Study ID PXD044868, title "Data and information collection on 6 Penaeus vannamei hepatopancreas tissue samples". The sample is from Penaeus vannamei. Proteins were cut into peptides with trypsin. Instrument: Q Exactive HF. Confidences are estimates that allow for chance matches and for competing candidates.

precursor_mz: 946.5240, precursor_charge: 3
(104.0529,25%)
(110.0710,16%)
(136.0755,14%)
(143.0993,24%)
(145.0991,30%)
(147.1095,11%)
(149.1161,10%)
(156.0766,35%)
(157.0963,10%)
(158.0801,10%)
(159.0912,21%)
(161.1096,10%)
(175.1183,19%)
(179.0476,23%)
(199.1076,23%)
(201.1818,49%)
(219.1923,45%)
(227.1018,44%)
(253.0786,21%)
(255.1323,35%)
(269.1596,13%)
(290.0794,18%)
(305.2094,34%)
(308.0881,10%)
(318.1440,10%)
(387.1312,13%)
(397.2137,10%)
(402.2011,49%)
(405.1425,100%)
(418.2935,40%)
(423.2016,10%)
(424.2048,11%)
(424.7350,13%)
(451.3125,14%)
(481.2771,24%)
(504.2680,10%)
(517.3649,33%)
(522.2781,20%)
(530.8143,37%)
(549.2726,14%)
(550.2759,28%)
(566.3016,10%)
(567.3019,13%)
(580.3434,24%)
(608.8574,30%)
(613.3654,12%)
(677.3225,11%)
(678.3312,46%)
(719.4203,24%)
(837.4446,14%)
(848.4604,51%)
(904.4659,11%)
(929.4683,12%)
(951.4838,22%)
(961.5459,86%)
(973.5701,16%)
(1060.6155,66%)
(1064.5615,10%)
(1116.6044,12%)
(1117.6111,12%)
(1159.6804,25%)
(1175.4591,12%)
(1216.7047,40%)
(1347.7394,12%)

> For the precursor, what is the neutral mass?
Take the m/z, subtract 1.00728, multiply what remains by 3, and you get 2836.550 Da.

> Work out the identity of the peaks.
179.0476 is y1; 308.0881 is y2; 405.1425 is y3; 837.4446 is y4; 951.4838 is y5; 1064.5615 is y6; 418.2935 is b1; 517.3649 is b2; 719.4203 is b4; 848.4604 is b5; 961.5459 is b6; 1060.6155 is b7; 1159.6804 is b8; 1216.7047 is b9; 1347.7394 is b10; 290.0794 is y2-H2O; 387.1312 is y3-H2O; 104.0529 is imm M; 305.2094 is cleaved tag

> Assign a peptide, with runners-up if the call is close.
[iTRAQ8plex]-LVSDELVVGMIAQNLNK[iTRAQ8plex]PEC[Carbamidomethyl], probability 99%

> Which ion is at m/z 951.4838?
The ion y5 accounts for m/z 951.4838: the last 5 residues (NKPEC), charge 1+.

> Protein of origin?
Adenylate kinase 2, mitochondrial (C7M84_007681, A0A3R7PQF1), residues 69 to 88.

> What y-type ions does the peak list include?
y1, y2, y3, y4, y5 and y6.

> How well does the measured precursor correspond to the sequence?
Error +7.5 ppm vs. calculated m/z 946.5169.